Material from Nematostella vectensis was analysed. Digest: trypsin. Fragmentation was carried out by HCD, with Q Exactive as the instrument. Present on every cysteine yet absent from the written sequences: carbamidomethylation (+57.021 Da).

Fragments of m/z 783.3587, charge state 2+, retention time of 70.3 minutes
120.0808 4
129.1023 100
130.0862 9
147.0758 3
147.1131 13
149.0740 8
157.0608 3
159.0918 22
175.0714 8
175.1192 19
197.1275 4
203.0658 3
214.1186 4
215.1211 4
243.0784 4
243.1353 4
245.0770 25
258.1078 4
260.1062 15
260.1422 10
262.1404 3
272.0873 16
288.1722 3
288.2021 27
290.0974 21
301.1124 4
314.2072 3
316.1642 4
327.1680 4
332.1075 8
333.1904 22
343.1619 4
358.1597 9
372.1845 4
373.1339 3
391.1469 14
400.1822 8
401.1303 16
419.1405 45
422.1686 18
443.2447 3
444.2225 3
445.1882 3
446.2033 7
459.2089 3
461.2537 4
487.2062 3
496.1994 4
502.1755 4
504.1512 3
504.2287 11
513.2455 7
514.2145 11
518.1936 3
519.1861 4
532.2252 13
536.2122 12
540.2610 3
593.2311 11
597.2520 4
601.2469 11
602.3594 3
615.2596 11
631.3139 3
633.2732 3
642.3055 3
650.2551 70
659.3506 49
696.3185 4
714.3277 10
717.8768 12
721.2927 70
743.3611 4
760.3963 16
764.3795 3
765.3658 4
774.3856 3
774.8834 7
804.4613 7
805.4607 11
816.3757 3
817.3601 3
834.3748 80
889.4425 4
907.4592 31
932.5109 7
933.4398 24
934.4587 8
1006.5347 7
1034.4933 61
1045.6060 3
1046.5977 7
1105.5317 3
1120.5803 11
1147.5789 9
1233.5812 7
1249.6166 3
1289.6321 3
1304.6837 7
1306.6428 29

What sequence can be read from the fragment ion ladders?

Since the precursor at m/z 783.3587 has charge 2+, its neutral mass is 1564.703 Da.

y fragments, read from the C-terminus, starting with one water and one proton (19.018):
y1 147.1131: +128.0953 = K
y2 262.1404: +115.0273 = D
y3 422.1686: +160.0282 = C(+57.02)
y4 536.2122: +114.0436 = N
y5 593.2311: +57.0189 = G
y6 650.2551: +57.0240 = G
y7 721.2927: +71.0376 = A
y8 834.3748: +113.0821 = L/I
y9 933.4398: +99.0650 = V
y10 1034.4933: +101.0535 = T
y11 1147.5789: +113.0856 = L/I
Gap from the last y ion to MH+: 418.13 = a stretch that the mass alone does not identify

For the b series, read from the N-terminus and start from a proton (1.007):
b2 175.0714: +174.0641 = possibly S + S
b3 290.0974: +115.0260 = D
b4 419.1405: +129.0431 = E
b5 532.2252: +113.0847 = L/I
b6 633.2732: +101.0480 = T

Combined: <gap 174.0641>DELTVLAGGNCDK. These steps give only the mass of each gap. Read L as L or I.

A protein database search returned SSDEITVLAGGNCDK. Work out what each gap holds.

Gap 174.0641 -> SS (174.064)
Total: 1564.704 Da calculated, 1564.703 Da from the precursor.

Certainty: 99%
What each peak is:
129.1023  y1-H2O
834.3748  y8
721.2927  y7
650.2551  y6
1034.4933  y10
419.1405  b4
245.0770  internal DE
933.4398  y9
290.0974  b3
422.1686  y3
401.1303  b4-H2O
272.0873  b3-H2O
391.1469  a4
147.1131  y1
532.2252  b5
536.2122  y4
593.2311  y5
514.2145  b5-H2O
504.2287  a5
615.2596  b6-H2O
714.3277  b7-H2O
358.1597  internal DEI
1147.5789  y11
130.0862  y1-NH3
332.1075  internal SDE
175.0714  b2
243.1353  internal EI
696.3185  y13(2+)
519.1861  y4-NH3
262.1404  y2
633.2732  b6
817.3601  y8-NH3
816.3757  y8-H2O
147.0758  a2
203.0658  internal SD
459.2089  internal DEIT
157.0608  b2-H2O
314.2072  internal ITV